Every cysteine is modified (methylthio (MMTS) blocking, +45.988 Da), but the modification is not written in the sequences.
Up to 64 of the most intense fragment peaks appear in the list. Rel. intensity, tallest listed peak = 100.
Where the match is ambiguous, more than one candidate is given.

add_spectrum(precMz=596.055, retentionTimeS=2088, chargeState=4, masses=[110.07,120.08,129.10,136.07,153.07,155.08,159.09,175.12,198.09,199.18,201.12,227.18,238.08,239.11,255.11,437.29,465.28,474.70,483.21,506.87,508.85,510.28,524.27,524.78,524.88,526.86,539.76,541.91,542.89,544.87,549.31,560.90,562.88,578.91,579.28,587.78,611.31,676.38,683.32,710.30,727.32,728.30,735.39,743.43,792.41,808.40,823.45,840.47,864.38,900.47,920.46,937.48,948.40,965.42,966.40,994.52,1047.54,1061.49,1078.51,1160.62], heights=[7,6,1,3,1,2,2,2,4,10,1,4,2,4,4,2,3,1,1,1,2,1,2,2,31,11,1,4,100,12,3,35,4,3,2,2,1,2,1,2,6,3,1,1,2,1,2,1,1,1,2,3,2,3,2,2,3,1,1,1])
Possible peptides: {"LIHHDQVGFIPGM[Oxidation]QGWFNIR": "80%", "LIHHDQVGFIP[Oxidation]GMQGWFNIR": "5%"}
The doubt is over which residue is modified.
Protein: LINE-1 retrotransposable element ORF2 protein (O00370)
Position in protein: 558-577
Measured neutral mass: 2380.191 Da
Marked peaks for the leading candidate: {"110.07": "imm H", "120.08": "imm F", "159.09": "imm W", "175.12": "y1", "199.18": "a2", "227.18": "b2", "524.27": "b9^2+", "549.31": "y4", "735.39": "y5", "792.41": "y6", "900.47": "b8", "1047.54": "b9", "1160.62": "b10"}

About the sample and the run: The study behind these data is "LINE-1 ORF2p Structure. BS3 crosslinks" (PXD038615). The sample originates from Homo sapiens. The sample: material: purified full-length ORF2p protein; treatment: BS3 cross-linker. The peptides come from proteins digested with trypsin. Setup: Orbitrap Exploris 480, HCD.